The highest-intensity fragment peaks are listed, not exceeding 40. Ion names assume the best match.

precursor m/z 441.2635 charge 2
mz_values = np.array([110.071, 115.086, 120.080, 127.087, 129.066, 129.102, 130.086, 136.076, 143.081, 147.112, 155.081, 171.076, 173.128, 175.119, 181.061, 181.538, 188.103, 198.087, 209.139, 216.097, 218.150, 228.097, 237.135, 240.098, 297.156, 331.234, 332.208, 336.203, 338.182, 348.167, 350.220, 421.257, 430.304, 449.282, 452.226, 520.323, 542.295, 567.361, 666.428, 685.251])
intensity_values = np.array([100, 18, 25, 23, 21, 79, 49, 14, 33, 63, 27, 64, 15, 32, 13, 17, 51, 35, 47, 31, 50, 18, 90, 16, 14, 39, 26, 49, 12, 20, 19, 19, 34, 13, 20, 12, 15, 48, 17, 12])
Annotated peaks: y1 = 147.112, y2 = 218.150, y3 = 331.234, y4 = 430.304, y5 = 567.361, y6 = 666.428, b2 = 216.097, b4 = 452.226, y1-18 = 129.102, y1-17 = 130.086, b2-18 = 198.087, b3-18 = 297.156, a2 = 188.103, internal VH-28 = 209.139, internal VH = 237.135, internal VHV = 336.203, internal TVH = 338.182, internal HVL = 350.220, internal HVLA = 421.257, H immonium = 110.071
Peptide call: NTVHVLAK
Probability correct: 99%
Lower-ranked matches: n/a
PTMs: none; Formula: C39H68N12O11; Bonds covered: 6 of 7; Protein match: Uricase (Uox, P25688); Position in protein: 73-80; Observed mass: 880.512 Da; Order not shown by the fragments: N1-T2

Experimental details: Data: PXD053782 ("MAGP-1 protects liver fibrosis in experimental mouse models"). The sample is from Mus musculus. The study asks how loss of the microfibril protein MFAP-2 affects the extracellular matrix in fibrotic mouse liver. Livers from Mfap2 knockout mice and wild-type littermates, both given carbon tetrachloride (CCl4) for 8 weeks, were decellularized, and the insoluble matrisome of the scaffolds was compared by label-free proteomics. Protein digestion was performed with trypsin. Instrument and fragmentation method: LTQ Orbitrap Elite, HCD.